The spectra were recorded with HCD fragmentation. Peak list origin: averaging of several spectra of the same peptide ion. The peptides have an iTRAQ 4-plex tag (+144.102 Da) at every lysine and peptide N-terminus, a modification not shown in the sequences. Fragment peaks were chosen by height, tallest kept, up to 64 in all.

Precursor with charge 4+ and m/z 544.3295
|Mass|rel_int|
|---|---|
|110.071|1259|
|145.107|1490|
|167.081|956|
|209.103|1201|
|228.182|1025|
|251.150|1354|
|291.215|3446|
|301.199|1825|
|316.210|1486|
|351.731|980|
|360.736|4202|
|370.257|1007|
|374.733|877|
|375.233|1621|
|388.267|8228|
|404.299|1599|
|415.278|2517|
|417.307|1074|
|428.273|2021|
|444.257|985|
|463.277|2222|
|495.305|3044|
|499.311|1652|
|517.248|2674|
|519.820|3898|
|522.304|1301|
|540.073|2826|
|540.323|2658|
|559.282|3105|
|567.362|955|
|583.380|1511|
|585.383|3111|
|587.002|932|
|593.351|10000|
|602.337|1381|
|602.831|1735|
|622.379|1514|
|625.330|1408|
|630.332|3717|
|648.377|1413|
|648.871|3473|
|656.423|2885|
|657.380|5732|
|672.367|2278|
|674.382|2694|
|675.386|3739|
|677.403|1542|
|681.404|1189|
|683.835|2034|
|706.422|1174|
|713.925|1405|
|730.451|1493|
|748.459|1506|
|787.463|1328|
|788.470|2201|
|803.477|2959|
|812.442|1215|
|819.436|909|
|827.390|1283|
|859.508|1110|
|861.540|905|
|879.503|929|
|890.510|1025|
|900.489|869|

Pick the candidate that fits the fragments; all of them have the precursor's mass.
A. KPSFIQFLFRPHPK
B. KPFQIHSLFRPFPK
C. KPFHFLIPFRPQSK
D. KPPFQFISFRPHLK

Answer A: KPSFIQFLFRPHPK. Tally of matched b and y ions: 16 for A, 5 for B, 3 for C and 4 for D.

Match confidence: 99%
Fragment matches:
* 110.071 = immonium H
* 145.107 = whole tag
* 291.215 = y_1
* 301.199 = b_3^2
* 370.257 = y_2-H2O
* 374.733 = b_4^2
* 388.267 = y_2
* 417.307 = b_1
* 463.277 = y_6^2
* 495.305 = b_6^2
* 519.820 = y_7^2
* 540.073 = precursor-NH3^4
* 540.323 = precursor-NH3^4 M+1
* 583.380 = b_3-H2O
* 593.351 = y_8^2
* 622.379 = y_4
* 648.871 = y_9-NH3^2
* 657.380 = y_9^2
* 713.925 = y_10^2
* 730.451 = b_4-H2O
* 748.459 = b_4
* 787.463 = y_11^2
* 861.540 = b_5
* 879.503 = y_13^2